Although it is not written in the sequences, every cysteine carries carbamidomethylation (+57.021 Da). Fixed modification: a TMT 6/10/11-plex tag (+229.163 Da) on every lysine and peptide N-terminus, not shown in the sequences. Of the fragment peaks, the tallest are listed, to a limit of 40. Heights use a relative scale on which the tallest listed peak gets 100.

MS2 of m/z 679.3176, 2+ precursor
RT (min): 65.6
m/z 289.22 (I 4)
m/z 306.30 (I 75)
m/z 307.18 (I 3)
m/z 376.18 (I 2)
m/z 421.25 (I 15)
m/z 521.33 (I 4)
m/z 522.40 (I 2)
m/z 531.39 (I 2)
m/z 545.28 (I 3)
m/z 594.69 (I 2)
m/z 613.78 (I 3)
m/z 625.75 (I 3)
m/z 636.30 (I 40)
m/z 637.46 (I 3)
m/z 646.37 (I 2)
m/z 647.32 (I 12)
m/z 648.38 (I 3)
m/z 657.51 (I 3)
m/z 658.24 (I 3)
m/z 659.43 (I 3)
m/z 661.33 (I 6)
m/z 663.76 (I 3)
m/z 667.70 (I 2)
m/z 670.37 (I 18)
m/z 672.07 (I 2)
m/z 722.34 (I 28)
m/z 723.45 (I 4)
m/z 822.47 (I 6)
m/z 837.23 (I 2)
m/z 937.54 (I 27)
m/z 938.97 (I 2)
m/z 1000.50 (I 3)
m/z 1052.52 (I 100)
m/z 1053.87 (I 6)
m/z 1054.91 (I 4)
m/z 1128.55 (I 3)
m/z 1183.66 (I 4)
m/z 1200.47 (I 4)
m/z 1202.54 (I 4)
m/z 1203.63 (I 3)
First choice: GAYDSVDDMR (0.99)
Monoisotopic mass: 1356.6183 Da | Intensity explained: 79% | Source protein: Glucose-6-phosphate 1-dehydrogenase (PAPYR_3263, A0ABQ8UN60) | Species: Paratrimastix pyriformis | Cleavage: one end was not made by the enzyme | Residues whose order the peaks leave open: G1-A2
Assigned peaks: {"y2-NH3": 289.22, "y2": 306.30, "y3": 421.25, "b3": 521.33, "b4": 636.30, "b4 iso1": 637.46, "p-H2O²⁺": 670.37, "y6": 722.34, "b5": 723.45, "b6": 822.47, "b7": 937.54, "y8": 1000.50, "b8": 1052.52, "b9": 1183.66}

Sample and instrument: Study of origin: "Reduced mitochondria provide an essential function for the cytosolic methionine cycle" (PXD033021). The sample derives from Paratrimastix pyriformis. Experimental condition: material: cells; tmt channels: differential centrifugation subcellular fractions (LOPIT). The protein sample was treated with trypsin for digestion. Spectra were acquired by CID fragmentation; the instrument was Orbitrap Fusion. MS2 resolution: low (0.5 m/z tolerance).